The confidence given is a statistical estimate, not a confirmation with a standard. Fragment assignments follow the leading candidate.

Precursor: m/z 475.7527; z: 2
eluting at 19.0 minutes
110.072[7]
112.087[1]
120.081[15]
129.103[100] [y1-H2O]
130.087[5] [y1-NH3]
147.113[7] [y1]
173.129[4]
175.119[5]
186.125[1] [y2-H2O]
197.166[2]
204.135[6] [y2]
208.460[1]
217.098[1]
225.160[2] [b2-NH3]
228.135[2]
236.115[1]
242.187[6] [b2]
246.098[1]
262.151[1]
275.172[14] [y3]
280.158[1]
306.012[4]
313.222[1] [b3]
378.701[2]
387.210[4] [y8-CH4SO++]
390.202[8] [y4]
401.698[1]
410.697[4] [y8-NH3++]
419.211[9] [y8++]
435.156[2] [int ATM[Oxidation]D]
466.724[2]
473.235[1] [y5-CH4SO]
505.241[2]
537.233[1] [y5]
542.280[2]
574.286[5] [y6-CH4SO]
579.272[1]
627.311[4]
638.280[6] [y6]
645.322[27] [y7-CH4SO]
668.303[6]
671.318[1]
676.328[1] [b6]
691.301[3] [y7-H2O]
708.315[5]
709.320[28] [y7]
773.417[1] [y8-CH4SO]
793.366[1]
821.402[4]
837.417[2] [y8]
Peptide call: LKATM[Oxidation]DAGK, 0.99
Modified residues: oxidation on M5; Formula: C39H71N11O14S; Theoretical neutral mass: 949.4903 Da; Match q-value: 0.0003; Organism: Homo sapiens; Order taken from the database: none

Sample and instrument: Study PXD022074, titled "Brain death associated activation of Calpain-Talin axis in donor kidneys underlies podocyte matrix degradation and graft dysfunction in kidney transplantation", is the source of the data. Origin (species): Homo sapiens. Proteolytic enzyme: trypsin. MS/MS acquired on Q Exactive HF.